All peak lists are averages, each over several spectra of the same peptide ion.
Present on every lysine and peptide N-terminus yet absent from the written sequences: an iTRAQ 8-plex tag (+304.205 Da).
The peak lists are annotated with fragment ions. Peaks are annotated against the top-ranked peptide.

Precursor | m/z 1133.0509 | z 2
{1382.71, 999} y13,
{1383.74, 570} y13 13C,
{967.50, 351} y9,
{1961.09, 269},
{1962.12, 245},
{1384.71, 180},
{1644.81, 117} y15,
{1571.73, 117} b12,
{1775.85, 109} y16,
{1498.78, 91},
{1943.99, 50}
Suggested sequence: GQMFDMQGVGSEGTTFLR
ID confidence: 0.90
Theoretical neutral mass: 2264.0872 Da; Intensity explained: 73%; Backbone bonds with an ion: 5 of 17; Source protein: Putative elongation factor TypA-like SVR3, chloroplastic (SVR3, F4K410); Position in protein: 501-518; Protein's organism: Arabidopsis thaliana; Order not shown by the fragments: G1-Q2, F4-D5, M6-V9, G10-E12, G13-R18

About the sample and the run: The sample comes from Arabidopsis thaliana. Dissociation method: CID. MS2 resolution: low (0.5 m/z tolerance).